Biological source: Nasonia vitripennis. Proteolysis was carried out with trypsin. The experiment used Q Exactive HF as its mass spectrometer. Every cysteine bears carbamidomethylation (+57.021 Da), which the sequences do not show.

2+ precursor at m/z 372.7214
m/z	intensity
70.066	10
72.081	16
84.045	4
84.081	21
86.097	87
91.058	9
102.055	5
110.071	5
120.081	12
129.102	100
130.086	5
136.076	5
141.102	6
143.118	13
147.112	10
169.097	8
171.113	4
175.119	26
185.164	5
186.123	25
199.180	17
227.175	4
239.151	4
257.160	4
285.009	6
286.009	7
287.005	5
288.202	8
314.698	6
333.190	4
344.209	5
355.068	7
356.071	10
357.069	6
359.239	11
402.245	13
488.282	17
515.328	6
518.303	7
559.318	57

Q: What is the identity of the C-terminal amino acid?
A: Arginine [R].

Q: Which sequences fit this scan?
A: GKAEALR 0.99

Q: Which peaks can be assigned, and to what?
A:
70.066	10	?
72.081	16	?
84.045	4	imm E-H2O
84.081	21	imm K-NH3
86.097	87	imm L/I
91.058	9	?
102.055	5	imm E
110.071	5	?
120.081	12	?
129.102	100	?
130.086	5	?
136.076	5	?
141.102	6	?
143.118	13	?
147.112	10	?
169.097	8	b2-NH3
171.113	4	?
175.119	26	y1
185.164	5	?
186.123	25	b2
199.180	17	?
227.175	4	?
239.151	4	b3-H2O
257.160	4	b3
285.009	6	?
286.009	7	?
287.005	5	?
288.202	8	y2
314.698	6	?
333.190	4	?
344.209	5	y6++
355.068	7	?
356.071	10	?
357.069	6	?
359.239	11	y3
402.245	13	?
488.282	17	y4
515.328	6	?
518.303	7	?
559.318	57	y5

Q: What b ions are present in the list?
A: b2 and b3.